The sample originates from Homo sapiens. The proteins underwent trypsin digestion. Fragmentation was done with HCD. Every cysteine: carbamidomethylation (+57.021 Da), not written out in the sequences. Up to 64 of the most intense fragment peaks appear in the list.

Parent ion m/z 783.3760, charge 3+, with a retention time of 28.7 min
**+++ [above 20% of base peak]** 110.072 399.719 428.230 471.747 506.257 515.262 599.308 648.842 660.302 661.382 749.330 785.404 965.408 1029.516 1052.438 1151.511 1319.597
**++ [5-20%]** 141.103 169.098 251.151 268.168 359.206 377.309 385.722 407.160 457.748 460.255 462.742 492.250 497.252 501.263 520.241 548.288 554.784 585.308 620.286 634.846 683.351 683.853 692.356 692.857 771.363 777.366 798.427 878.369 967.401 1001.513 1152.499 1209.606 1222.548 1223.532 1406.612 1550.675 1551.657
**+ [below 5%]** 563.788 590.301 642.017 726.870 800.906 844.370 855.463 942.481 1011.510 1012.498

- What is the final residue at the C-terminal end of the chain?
  R = arginine.

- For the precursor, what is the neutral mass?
  Computed: 2347.106 Da. Method: (m/z − 1.00728) × 3.

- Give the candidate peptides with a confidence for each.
  RVYELHGSSPAVSSEECTPSR
Confidence: 0.99

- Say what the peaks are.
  {"H immonium": 110.072, "int. PA-CO": 141.103, "int. PA": 169.098, "int. LH": 251.151, "int. PAV": 268.168, "y3": 359.206, "b6++": 399.719, "b7++": 428.230, "y4": 460.255, "b8-H2O++": 462.742, "b8++": 471.747, "b9-H2O++": 506.257, "b9++": 515.262, "b4": 548.288, "b10-H2O++": 554.784, "b10++": 563.788, "b11-H2O++": 590.301, "b11++": 599.308, "y5": 620.286, "b12++": 648.842, "y12++": 660.302, "b13-H2O++": 683.351, "b13-NH3++": 683.853, "b13++": 692.356, "b13++ 13C": 692.857, "b14-H2O++": 726.870, "y6": 749.330, "parent-H2O+++": 777.366, "b6": 798.427, "y16++": 844.370, "y7": 878.369, "b8": 942.481, "y8": 965.408, "b9-H2O": 1011.510, "b9-NH3": 1012.498, "b9": 1029.516, "y9": 1052.438, "y10": 1151.511, "y11": 1222.548, "y12": 1319.597, "y15": 1550.675}

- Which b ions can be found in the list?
  b4, b6, b7, b8, b9, b10, b11, b12 and b13.

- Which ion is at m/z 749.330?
  m/z 749.330 represents y6, namely the last 6 residues (ECTPSR), charge 1+.